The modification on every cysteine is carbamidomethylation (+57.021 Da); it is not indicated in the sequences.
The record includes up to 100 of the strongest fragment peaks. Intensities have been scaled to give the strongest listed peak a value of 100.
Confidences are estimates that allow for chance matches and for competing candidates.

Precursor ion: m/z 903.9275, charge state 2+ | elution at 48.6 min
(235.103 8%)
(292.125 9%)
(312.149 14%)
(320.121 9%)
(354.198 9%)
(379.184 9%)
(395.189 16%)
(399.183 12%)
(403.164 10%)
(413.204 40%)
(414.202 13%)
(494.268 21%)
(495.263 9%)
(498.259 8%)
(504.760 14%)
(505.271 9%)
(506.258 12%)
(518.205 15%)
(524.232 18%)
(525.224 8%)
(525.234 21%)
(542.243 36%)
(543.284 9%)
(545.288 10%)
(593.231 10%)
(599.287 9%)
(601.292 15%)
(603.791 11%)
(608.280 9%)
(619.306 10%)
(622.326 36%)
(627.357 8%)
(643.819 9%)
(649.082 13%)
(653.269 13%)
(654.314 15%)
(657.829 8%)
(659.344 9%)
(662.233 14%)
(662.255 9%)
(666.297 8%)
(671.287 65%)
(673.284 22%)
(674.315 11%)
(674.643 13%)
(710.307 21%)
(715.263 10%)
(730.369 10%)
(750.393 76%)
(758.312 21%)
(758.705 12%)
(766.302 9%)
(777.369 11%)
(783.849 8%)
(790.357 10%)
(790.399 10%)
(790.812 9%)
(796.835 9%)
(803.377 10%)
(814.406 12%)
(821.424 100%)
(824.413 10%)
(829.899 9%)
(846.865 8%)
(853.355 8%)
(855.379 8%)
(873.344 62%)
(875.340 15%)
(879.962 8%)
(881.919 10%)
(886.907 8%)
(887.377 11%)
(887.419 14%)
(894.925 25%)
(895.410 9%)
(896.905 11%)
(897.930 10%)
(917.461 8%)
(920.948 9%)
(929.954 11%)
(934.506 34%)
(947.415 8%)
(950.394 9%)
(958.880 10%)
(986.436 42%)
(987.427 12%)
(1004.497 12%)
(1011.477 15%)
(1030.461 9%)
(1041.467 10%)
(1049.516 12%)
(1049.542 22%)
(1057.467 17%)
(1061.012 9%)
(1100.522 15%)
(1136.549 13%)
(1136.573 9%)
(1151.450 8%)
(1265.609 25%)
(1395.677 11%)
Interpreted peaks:
y4: 494.268
y5 +Q: 622.326
y6 +Q: 750.393
y7 +A: 821.424
y8 +L: 934.506
y9 +D: 1049.542
y10 +S: 1136.573
y11 +E: 1265.609
b4: 413.204
b5 +E: 542.243
b6 +E: 671.287
b7 +S: 758.312
b8 +D: 873.344
b9 +L: 986.436
b10 +A: 1057.467
b4-H2O: 395.189
b5-H2O: 524.232
b6-H2O: 653.269
precursor-H2O++: 894.925
precursor-NH3++: 895.410
Peptide candidates:
1. [Delta:H(2)C(2)]-VDATEESDLAQQYGVR | 90%
Calculated mass: 1805.8432 Da | Bond coverage: 9 of 15 | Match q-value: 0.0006 | Organism: Homo sapiens

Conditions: Sample organism: Homo sapiens. Experimental condition: material: esophagogastric junction tissue. The digest was prepared with trypsin. Which instrument? autoflex.